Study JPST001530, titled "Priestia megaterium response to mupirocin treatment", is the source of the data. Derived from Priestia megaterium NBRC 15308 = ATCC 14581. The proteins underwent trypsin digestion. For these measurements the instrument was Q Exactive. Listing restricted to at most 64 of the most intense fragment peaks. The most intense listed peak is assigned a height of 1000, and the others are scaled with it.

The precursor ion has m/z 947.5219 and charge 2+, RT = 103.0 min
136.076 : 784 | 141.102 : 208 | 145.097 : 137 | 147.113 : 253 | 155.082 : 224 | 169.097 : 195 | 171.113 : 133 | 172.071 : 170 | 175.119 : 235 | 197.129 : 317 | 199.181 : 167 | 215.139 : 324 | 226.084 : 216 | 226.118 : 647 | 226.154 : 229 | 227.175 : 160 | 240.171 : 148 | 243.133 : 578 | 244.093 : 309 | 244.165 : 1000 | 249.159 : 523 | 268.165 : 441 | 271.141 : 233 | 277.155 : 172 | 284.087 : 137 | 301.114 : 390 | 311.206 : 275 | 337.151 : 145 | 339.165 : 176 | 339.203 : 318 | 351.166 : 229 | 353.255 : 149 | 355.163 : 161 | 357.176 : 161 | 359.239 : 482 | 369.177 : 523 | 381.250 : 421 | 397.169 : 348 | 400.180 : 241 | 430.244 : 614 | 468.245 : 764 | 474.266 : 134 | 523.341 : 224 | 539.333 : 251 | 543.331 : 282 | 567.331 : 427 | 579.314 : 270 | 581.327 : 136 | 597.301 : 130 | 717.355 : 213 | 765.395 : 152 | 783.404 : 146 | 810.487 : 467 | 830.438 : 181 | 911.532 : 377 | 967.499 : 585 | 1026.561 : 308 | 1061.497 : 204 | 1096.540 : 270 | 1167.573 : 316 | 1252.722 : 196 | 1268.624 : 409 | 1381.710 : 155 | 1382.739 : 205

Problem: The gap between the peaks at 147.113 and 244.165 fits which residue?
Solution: The distance between the peaks is 97.052, which fits the residue mass of proline (P), 97.053.

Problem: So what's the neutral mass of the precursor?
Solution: Multiplying (m/z − 1.00728) by 2 gives a neutral mass of 1893.029 Da.

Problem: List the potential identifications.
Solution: VGNELELLDTPGILWPK, probability 99%

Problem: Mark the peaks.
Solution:
y1 147.113
y2-H2O 226.154
y2 244.165
internal-PGI 268.165
b3 271.141
internal-GNE 301.114
internal-NEL-H2O 339.165
internal-NEL 357.176
internal-PGIL 381.250
b4 400.180
y3 430.244
y4 543.331
internal-PGILW 567.331
y7 810.487
y8 911.532
y9 1026.561
y11 1252.722

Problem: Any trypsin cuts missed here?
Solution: Count: 0.

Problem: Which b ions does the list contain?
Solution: b3 and b4.

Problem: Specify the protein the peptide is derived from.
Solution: Ribosome biogenesis GTPase A (ylqF, A0A0B6AJE8), residues 164 to 180.